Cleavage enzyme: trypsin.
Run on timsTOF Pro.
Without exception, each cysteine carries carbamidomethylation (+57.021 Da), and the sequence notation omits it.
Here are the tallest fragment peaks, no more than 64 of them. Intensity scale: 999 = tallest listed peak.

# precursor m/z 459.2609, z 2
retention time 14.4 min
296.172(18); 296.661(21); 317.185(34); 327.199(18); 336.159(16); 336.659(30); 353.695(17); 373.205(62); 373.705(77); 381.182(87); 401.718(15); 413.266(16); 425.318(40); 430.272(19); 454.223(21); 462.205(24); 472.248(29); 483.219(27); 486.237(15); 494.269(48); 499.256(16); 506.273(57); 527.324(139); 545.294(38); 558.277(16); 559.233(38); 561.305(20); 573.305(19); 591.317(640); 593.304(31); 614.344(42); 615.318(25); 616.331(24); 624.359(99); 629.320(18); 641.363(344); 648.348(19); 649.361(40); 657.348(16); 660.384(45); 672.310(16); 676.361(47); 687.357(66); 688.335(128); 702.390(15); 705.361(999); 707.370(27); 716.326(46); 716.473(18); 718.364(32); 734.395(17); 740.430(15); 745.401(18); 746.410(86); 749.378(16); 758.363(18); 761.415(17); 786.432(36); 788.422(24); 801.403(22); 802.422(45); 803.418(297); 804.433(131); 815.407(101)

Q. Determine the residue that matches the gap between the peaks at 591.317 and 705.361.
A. Gap: 114.044 | Match: asparagine (N) | Residue mass: 114.043

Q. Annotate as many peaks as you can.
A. 381.182 [y3 +M(+15.99)SK], 494.269 [y4 +I], 591.317 [y5 +P], 705.361 [y6 +N], 804.433 [y7 +V], 327.199 [b3 +LVN], 317.185 [y3-CH4SO], 527.324 [y5-CH4SO], 573.305 [y5-H2O], 641.363 [y6-CH4SO], 687.357 [y6-H2O], 688.335 [y6-NH3], 740.430 [y7-CH4SO], 786.432 [y7-H2O]

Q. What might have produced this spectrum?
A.
* LVNPIM(+15.99)SK (confidence 0.99)

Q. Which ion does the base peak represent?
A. The ion y6 gives the peak at m/z 705.361; it corresponds to the last 6 residues (NPIMSK), charge 1+.